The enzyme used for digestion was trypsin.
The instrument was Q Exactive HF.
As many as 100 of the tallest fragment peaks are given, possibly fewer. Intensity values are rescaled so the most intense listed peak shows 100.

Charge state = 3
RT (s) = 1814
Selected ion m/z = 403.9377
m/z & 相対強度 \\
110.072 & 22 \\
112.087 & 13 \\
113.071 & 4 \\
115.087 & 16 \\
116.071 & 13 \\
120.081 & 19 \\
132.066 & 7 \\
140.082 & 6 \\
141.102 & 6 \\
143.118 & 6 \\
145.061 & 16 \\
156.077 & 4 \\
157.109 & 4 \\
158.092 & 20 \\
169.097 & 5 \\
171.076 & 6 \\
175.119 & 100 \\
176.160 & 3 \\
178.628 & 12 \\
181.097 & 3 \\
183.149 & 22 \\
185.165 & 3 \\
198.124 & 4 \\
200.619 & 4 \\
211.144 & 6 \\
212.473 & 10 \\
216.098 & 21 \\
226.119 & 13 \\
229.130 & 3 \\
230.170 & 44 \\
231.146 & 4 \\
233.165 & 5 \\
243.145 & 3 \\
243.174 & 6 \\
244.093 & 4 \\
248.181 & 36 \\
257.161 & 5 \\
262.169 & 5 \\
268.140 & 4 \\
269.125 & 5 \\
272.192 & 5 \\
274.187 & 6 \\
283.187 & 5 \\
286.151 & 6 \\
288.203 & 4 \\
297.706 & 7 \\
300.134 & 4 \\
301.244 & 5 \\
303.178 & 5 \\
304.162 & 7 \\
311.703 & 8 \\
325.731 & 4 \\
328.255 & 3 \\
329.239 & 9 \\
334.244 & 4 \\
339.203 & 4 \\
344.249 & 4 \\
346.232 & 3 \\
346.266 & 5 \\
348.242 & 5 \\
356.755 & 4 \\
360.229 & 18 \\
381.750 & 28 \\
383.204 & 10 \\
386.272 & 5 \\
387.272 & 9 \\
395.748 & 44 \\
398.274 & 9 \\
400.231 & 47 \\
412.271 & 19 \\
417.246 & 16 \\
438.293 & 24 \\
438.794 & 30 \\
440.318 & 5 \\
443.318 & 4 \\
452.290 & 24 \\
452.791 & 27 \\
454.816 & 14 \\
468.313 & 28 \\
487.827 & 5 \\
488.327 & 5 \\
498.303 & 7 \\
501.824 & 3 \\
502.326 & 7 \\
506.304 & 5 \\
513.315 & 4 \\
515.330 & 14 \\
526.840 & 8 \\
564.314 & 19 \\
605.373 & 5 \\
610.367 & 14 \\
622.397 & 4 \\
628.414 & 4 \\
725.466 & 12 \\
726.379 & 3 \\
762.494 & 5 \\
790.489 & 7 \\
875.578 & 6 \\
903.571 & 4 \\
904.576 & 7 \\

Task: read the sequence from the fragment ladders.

Charge 3+ and m/z 403.9377 put the neutral mass of the precursor at 1208.791 Da.

The y series is read from the C-terminus and starts from water plus a proton (19.018):
y1 175.119: +156.101 = R
y2 274.187: +99.068 = V
y3 387.272: +113.085 = L/I
y4 515.330: +128.058 = Q
y5 628.414: +113.084 = L/I
y6 725.466: +97.052 = P
What remains between the final y ion and the whole peptide (MH+)? 484.33 = maybe R + V, after taking off the terminal +229.16; order not shown

From these steps alone: (484.33 Da)PLQLVR. Mass does not tell L from I, so L stands for either.

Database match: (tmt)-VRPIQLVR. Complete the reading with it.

(tmt)-VR accounts for the 484.33 gap (calc. 484.332).
Calculated mass 1208.792 Da; observed 1208.791 Da.

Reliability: secure, 99%
Labelled peaks: imm(R-NH3) = 112.087 | y1-H2O = 157.109 | y1-NH3 = 158.092 | y1 = 175.119 | tag ion = 230.170 | b2++ = 243.174 | y2-NH3 = 257.161 | y2 = 274.187 | b3-NH3++ = 283.187 | a1 = 301.244 | b1 = 329.239 | int(PIQ) = 339.203 | b4++ = 348.242 | y3 = 387.272 | b5++ = 412.271 | int(PIQL) = 452.290 | b2-NH3 = 468.313 | y4-NH3 = 498.303 | y4 = 515.330 | y5 = 628.414 | y6 = 725.466
Likely co-fragmented peptide: (tmt)-RHVPALVPLPQR, 4+, precursor 403.76. Ions: y2 = 303.178 | y3 = 400.231 | y4 = 513.315 | y5 = 610.367 | b3 = 622.397 | b5 = 790.489 | b6 = 903.571